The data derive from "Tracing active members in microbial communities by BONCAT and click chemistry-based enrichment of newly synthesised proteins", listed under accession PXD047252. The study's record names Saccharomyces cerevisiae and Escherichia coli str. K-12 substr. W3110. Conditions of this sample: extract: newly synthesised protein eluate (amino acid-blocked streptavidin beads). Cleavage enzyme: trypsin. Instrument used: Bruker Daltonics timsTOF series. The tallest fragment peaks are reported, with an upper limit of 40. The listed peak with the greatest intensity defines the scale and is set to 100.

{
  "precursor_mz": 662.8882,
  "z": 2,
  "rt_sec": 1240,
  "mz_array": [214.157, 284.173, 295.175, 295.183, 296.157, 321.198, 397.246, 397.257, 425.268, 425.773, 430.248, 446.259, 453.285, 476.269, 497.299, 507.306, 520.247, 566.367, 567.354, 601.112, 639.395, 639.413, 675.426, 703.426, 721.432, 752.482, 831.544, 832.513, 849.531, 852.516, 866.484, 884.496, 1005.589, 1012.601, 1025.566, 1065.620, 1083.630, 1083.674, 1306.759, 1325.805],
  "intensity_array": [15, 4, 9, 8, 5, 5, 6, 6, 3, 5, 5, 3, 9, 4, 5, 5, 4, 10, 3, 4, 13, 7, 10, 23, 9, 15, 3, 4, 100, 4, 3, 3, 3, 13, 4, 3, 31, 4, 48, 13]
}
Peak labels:
y2: 284.173
y3: 397.257
y5: 639.395
y6: 752.482
y7: 849.531
y7²⁺: 425.268
y8: 1012.601
y9: 1083.630
y7-NH3: 832.513
b3-H2O: 295.175
b3-NH3: 296.157
a2: 214.157
internal-PINK: 453.285
internal-PINKL: 566.367
internal-PINKLH: 703.426
Plausible peptides:
  QLAYPINKLHK	0.99
Molecular formula: C62H101N17O15; Calculated monoisotopic mass: 1323.7663 Da; Mass error: -3.4 ppm; From protein: Small ribosomal subunit protein bS6 (rpsF, P0A4D1); Precursor neutral mass: 1323.762 Da